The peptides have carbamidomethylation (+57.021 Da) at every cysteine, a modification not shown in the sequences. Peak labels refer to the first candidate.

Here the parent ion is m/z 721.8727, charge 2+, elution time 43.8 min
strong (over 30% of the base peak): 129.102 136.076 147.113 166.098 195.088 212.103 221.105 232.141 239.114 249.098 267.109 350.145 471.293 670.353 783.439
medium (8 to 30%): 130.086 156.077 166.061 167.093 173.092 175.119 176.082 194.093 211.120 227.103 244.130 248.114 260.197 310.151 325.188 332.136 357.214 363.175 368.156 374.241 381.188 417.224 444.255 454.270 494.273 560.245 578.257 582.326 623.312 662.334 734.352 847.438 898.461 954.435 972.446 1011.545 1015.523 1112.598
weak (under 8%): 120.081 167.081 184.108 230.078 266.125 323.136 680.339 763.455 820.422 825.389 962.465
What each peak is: 147.113 y1 +K, 260.197 y2 +I, 374.241 y3 +N, 471.293 y4 +P, 820.422 y7 +GYE, 239.114 b2 +HT, 310.151 b3 +A, 381.188 b4 +A, 494.273 b5 +I, 623.312 b6 +E, 680.339 b7 +G, 972.446 b9 +YE, 129.102 y1-H2O, 130.086 y1-NH3, 357.214 y3-NH3, 454.270 y4-NH3, 582.326 y5-H2O, 221.105 b2-H2O, 363.175 b4-H2O, 825.389 b8-H2O, 954.435 b9-H2O, 211.120 a2, 244.130 internal TAA, 325.188 internal PNI, 136.076 immonium Y
First choice: HTAAIEGYEPNIK (confidence 90%)
Chemical formula: C64H99N17O21
Monoisotopic mass: 1441.7201 Da
Error: +7.4 ppm
Bond coverage: 10 of 12
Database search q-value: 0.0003
Neutral mass: 1441.731 Da

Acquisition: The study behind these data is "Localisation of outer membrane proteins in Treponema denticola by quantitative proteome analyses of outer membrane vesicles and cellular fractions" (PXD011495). Source organism: Treponema denticola ATCC 35405. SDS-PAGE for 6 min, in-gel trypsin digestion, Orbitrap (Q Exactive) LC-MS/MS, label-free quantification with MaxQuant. Experimental condition: strain: ATCC 35405. The proteins had been digested by trypsin. The spectra come from Q Exactive, and fragmentation was by HCD.